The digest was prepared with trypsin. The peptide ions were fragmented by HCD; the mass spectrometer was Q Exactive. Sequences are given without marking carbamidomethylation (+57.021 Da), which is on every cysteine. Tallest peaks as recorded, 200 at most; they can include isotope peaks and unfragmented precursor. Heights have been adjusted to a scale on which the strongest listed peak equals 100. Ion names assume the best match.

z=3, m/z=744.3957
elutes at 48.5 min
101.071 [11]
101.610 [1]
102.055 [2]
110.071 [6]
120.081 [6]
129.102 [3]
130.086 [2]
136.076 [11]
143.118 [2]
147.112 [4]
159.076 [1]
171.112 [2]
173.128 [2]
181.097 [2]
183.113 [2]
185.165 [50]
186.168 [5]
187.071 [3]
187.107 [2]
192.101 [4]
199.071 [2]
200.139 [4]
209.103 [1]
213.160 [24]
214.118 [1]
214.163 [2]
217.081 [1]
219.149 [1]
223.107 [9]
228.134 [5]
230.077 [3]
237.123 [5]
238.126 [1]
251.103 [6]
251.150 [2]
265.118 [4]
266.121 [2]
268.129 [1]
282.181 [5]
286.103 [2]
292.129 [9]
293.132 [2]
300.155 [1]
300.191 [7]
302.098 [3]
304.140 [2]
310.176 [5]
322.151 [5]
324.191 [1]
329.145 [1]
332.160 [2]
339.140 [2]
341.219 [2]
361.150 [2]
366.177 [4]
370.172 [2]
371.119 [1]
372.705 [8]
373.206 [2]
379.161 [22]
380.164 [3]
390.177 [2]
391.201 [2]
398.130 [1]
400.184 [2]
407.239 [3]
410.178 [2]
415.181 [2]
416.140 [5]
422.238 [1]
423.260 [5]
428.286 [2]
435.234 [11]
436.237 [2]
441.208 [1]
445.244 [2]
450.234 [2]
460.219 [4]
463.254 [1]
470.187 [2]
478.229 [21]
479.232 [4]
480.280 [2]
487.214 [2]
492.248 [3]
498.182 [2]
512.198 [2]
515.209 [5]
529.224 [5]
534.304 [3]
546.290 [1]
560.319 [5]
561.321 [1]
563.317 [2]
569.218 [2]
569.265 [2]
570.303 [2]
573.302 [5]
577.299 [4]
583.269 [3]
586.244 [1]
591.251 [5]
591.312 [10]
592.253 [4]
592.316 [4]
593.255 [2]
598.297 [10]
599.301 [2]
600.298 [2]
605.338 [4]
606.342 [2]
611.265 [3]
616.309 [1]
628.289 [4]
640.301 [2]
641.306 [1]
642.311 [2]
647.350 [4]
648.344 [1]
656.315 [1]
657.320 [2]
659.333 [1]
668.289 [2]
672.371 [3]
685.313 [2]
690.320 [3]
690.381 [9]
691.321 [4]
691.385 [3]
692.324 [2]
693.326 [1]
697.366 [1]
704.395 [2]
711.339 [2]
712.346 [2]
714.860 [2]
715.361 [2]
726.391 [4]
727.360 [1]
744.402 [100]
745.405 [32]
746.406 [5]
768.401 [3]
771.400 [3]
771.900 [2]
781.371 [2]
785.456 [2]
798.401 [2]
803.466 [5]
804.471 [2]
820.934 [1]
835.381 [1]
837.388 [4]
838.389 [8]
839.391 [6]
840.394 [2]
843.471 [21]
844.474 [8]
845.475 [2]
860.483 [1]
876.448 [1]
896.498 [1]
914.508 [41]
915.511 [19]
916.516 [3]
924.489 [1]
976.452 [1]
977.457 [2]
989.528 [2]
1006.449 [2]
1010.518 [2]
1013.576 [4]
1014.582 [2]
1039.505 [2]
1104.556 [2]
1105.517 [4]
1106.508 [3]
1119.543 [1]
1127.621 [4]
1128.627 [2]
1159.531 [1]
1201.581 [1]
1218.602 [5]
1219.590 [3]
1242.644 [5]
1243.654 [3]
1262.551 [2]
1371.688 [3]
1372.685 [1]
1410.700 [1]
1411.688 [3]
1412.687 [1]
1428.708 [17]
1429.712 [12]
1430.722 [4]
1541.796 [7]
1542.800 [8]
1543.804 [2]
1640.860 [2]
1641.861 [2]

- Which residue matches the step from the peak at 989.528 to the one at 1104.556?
  The difference is 115.028, which corresponds to aspartate (D), residue mass 115.027.

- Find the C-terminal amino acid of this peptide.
  Lysine (K)

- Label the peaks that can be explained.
  147.112 y1+ | 310.176 y2+ | 423.260 y3+ | 560.319 y4+ | 647.350 y5+ | 372.705 y6++ | 843.471 y7+ | 422.238 y7++ | 914.508 y8+ | 1013.576 y9+ | 1127.621 y10+ | 1242.644 y11+ | 1371.688 y12+ | 1428.708 y13+ | 714.860 y13++ | 1541.796 y14+ | 771.400 y14++ | 1640.860 y15+ | 820.934 y15++ | 213.160 b2+ | 300.191 b3+ | 463.254 b4+ | 591.312 b5+ | 690.381 b6+ | 803.466 b7+ | 860.483 b8+ | 989.528 b9+ | 1104.556 b10+ | 1218.602 b11+ | 129.102 y1-H2O+ | 130.086 y1-NH3+ | 726.391 y6-H2O+ | 896.498 y8-H2O+ | 1410.700 y13-H2O+ | 1411.688 y13-NH3+ | 876.448 y16-NH3++ | 282.181 b3-H2O+ | 445.244 b4-H2O+ | 573.302 b5-H2O+ | 672.371 b6-H2O+ | 785.456 b7-H2O+ | 1201.581 b11-NH3+ | 185.165 a2+ | 563.317 a5+ | 143.118 internal IG-CO | 159.076 internal GE-CO | 171.112 internal IG | 187.071 internal GE | 187.107 internal VS | 200.139 internal QV-CO | 214.118 internal NV | 223.107 internal SY-CO | 228.134 internal QV | 230.077 internal DN | 251.103 internal SY | 251.150 internal HL | 292.129 internal YQ | 300.155 internal IGE | 302.098 internal GED | 304.140 internal PSH-H2O | 322.151 internal PSH | 329.145 internal DNV | 341.219 internal QVI | 361.150 internal SYQ-H2O | 379.161 internal SYQ | 400.184 internal DNVA | 415.181 internal IGED | 416.140 internal GEDN | 435.234 internal PSHL | 478.229 internal VSYQ | 598.297 internal PSHLY | 101.071 immonium Q | 102.055 immonium E | 110.071 immonium H | 136.076 immonium Y | 186.168 a2+ iso1 | 214.163 b2+ iso1 | 293.132 internal YQ iso1 | 373.206 y6++ iso1 | 380.164 internal SYQ iso1 | 436.237 internal PSHL iso1 | 479.232 internal VSYQ iso1 | 561.321 y4+ iso1 | 592.316 b5+ iso1 | 599.301 internal PSHLY iso1 | 691.385 b6+ iso1 | 715.361 y13++ iso1 | 771.900 y14++ iso1 | 804.471 b7+ iso1 | 844.474 y7+ iso1 | 845.475 y7+ iso2 | 915.511 y8+ iso1 | 916.516 y8+ iso2 | 1014.582 y9+ iso1 | 1128.627 y10+ iso1 | 1243.654 y11+ iso1 | 1372.685 y12+ iso1 | 1412.687 y13-NH3+ iso1 | 1429.712 y13+ iso1 | 1430.722 y13+ iso2 | 1542.800 y14+ iso1 | 1543.804 y14+ iso2 | 1641.861 y15+ iso1

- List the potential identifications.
  IVSYQVIGEDNVAVPSHLYK
Confidence: 0.99
Other candidates: nothing close
Probably mixed in: YTPSGQAGAAASESLFVSNHAY, 3+, precursor 743.35. Ions: 265.118 b2+ | 390.177 y3+ | 591.251 y5+ | 690.320 y6+ | 837.388 y7+